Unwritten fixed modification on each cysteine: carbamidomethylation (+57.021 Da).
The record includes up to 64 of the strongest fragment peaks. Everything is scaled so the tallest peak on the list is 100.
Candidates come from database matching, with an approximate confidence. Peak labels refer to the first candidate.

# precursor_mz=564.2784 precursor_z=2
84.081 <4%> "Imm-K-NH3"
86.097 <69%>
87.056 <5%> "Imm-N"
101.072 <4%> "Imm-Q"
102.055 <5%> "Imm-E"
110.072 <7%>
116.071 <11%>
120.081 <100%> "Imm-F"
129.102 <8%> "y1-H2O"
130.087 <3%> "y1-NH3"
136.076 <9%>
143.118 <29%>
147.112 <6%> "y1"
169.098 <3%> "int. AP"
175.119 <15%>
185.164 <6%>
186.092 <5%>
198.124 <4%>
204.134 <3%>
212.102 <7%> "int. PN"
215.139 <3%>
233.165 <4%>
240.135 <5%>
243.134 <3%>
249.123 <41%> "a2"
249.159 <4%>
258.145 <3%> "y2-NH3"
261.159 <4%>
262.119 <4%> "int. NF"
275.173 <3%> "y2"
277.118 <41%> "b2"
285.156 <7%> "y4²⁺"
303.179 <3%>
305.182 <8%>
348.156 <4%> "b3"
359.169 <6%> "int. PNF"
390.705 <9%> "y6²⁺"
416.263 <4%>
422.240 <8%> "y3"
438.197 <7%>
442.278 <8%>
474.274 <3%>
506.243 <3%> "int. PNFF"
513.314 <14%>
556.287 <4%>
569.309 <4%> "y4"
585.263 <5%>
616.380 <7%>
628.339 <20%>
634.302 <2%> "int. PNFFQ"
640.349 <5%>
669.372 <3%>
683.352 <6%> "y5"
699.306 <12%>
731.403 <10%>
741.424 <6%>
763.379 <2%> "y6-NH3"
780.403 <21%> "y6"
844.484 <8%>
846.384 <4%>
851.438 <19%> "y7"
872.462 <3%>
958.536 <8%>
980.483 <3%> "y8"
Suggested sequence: FEAPNFFQK
Match probability: 0.99
Theoretical neutral mass: 1126.5447 Da; Error: -2.2 ppm; Matched intensity: 51%; Cleavages seen: 8 of 8; Protein match: Poly(A) polymerase alpha (PAPOLA, P51003); Protein positions: 362-370; Taxon: Homo sapiens

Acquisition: Taxon: Homo sapiens. The method of fragmentation was HCD.